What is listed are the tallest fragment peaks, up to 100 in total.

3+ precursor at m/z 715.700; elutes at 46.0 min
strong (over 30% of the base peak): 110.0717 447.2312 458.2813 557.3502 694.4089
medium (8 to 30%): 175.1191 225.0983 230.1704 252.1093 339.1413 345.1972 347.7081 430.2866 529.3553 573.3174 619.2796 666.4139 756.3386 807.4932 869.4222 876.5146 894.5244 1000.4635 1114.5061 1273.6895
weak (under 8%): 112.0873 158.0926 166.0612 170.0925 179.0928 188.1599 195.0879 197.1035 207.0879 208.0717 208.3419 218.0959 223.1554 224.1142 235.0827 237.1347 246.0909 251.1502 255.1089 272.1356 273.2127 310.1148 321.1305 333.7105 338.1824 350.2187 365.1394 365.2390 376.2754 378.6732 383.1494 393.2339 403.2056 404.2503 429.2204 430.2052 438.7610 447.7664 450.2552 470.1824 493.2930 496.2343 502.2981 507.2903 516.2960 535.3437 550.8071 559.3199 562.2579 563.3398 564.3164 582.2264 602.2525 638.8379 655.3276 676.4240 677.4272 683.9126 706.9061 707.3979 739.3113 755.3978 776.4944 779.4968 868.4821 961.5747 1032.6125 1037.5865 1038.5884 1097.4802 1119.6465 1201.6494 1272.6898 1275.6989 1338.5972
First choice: (+229.16)-DLVHLSHNMLHGDGTNR (firm, 99%)
Mods: a TMT 6/10/11-plex tag on the N-terminus; Protein match: Carnitine O-palmitoyltransferase 2, mitochondrial (CPT2, P23786); Location: 334-350; Measured neutral mass: 2144.078 Da
Annotation: 175.1191 -> y1 | 447.2312 -> y4 | 562.2579 -> y5 | 619.2796 -> y6 | 756.3386 -> y7 | 378.6732 -> y7 2+ | 869.4222 -> y8 | 1000.4635 -> y9 | 1114.5061 -> y10 | 1338.5972 -> y12 | 345.1972 -> b1 | 458.2813 -> b2 | 557.3502 -> b3 | 694.4089 -> b4 | 347.7081 -> b4 2+ | 807.4932 -> b5 | 404.2503 -> b5 2+ | 894.5244 -> b6 | 447.7664 -> b6 2+ | 516.2960 -> b7 2+ | 573.3174 -> b8 2+ | 638.8379 -> b9 2+ | 158.0926 -> y1-NH3 | 272.1356 -> y2-NH3 | 429.2204 -> y4-H2O | 430.2052 -> y4-NH3 | 602.2525 -> y6-NH3 | 739.3113 -> y7-NH3 | 1097.4802 -> y10-NH3 | 876.5146 -> b6-H2O | 438.7610 -> b6-H2O 2+ | 507.2903 -> b7-H2O 2+ | 564.3164 -> b8-H2O 2+ | 755.3978 -> b11-NH3 2+ | 430.2866 -> a2 | 529.3553 -> a3 | 666.4139 -> a4 | 779.4968 -> a5 | 195.0879 -> int(HG) | 197.1035 -> int(SH-CO) | 207.0879 -> int(SH-H2O) | 218.0959 -> int(NM-CO) | 223.1554 -> int(HL-CO) | 224.1142 -> int(HN-CO) | 225.0983 -> int(SH) | 237.1347 -> int(VH) | 246.0909 -> int(NM) | 251.1502 -> int(HL) | 252.1093 -> int(HN) | 310.1148 -> int(HGD) | 321.1305 -> int(SHN-H2O) | 338.1824 -> int(HLS) | 339.1413 -> int(SHN) | 350.2187 -> int(LVH) | 383.1494 -> int(HNM) | 470.1824 -> int(SHNM) | 496.2343 -> int(HNML) | 110.0717 -> imm. H | 112.0873 -> imm. R-NH3 | 230.1704 -> intact tag
Looks chimeric with: (+229.16)-YGLLVGGAASHR, charge 2, m/z 715.41; its peaks: 450.2552 -> b2 | 563.3398 -> b3 | 655.3276 -> y7 | 676.4240 -> b4 | 1037.5865 -> y11

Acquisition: This sample is of Homo sapiens origin. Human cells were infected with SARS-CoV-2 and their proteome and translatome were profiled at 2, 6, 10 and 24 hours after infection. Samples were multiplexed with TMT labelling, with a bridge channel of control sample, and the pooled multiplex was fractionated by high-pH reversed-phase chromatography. The sample: run type: fraction series; material: cells; fraction: 7. Digestion enzyme: trypsin. Precursors were fragmented using HCD; instrument: Q Exactive HF.